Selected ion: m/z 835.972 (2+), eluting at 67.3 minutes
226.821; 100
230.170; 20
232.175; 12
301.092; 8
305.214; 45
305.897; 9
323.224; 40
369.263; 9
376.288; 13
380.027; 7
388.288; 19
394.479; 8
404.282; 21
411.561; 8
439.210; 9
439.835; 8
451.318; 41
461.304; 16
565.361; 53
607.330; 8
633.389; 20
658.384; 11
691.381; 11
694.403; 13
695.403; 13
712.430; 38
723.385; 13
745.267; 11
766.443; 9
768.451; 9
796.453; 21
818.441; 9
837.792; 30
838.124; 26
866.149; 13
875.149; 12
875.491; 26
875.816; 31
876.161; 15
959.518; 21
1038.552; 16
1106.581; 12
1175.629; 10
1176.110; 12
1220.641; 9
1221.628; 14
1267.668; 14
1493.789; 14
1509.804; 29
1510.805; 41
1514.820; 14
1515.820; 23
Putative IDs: {"(+304.21)-VGATYYFNK(+304.21)": 0.99}
Molecular formula: C67[13C]14H121N13[15N]4O20
Share of listed intensity explained: 38%
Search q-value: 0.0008
Marked peaks:
565.361	y2+
305.214	intact tag
451.318	y1+
712.430	y3+
875.491	y4+
404.282	b1+
796.453	b5+
959.518	b6+
633.389	b4+
1038.552	y5+
461.304	b2+
1267.668	y8+
695.403	y3-NH3+
376.288	a1+
1106.581	b7+
1220.641	b8+
768.451	a5+

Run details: Enzyme used for proteolysis: trypsin. Recorded on Orbitrap Fusion Lumos.